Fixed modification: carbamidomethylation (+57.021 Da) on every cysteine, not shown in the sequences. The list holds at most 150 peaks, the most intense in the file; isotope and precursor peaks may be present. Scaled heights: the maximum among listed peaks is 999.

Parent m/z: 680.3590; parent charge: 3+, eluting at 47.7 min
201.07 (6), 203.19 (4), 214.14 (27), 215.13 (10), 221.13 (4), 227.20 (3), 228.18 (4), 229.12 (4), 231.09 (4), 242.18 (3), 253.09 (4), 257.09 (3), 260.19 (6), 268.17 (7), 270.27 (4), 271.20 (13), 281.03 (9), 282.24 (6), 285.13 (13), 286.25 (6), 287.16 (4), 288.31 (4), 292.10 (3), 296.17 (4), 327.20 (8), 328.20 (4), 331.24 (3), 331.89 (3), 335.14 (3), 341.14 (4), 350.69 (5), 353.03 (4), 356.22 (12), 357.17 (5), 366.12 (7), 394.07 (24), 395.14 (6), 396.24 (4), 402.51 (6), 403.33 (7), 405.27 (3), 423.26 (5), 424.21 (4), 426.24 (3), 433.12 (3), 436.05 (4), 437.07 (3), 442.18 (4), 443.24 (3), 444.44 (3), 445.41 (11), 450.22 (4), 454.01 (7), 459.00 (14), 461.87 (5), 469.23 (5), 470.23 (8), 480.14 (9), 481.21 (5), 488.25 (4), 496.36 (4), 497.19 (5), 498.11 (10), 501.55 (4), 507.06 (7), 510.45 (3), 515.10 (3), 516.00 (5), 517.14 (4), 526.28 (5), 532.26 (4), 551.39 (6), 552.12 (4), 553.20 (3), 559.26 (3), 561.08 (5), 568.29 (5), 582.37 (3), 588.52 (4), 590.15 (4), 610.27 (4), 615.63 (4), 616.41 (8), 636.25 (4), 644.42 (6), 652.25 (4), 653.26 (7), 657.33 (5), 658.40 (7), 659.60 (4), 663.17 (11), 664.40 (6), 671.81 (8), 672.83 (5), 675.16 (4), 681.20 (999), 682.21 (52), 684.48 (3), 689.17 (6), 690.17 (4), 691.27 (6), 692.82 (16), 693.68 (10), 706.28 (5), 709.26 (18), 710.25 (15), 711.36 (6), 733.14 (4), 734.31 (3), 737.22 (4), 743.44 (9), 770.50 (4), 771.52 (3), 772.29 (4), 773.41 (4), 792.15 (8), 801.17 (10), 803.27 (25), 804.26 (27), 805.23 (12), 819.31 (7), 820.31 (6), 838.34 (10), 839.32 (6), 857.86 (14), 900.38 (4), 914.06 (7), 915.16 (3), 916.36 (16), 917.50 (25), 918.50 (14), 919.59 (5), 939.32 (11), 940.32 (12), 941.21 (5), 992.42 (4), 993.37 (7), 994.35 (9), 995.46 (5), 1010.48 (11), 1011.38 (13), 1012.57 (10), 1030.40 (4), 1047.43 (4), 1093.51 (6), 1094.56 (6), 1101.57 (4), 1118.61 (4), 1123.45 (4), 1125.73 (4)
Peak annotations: 260.19 is y2; 423.26 is y3; 480.14 is y4; 652.25 is y6; 709.26 is y7; 838.34 is y8; 939.32 is y9; 470.23 is y9 2+; 1010.48 is y10; 1123.45 is y11; 285.13 is b2; 356.22 is b3; 469.23 is b4; 526.28 is b5; 689.17 is b6; 803.27 is b7; 916.36 is b8; 257.09 is a2; 839.32 is y8 isotope
Hits:
1. FHAIGYNILATEGTAGYLK (0.99)
Formula: C95H143N23O27
Mass error: +1.4 ppm
Share of listed intensity explained: 9%
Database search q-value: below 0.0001
Protein match: Carbamoyl phosphate synthase pyrimidine-specific large chain (pyrAB, P25994)
Residues: 957-975
Precursor neutral mass: 2038.055 Da

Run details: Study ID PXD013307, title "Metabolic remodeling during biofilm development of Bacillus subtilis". Species: Bacillus subtilis subsp. subtilis NCIB 3610 = ATCC 6051 = DSM 10. Conditions of this sample: strain: NCIB 3610; material: pellicle biofilm cells; time: 32 h. Protein cleavage by trypsin. Fragmentation: HCD. Fragment tolerance: 0.5 m/z.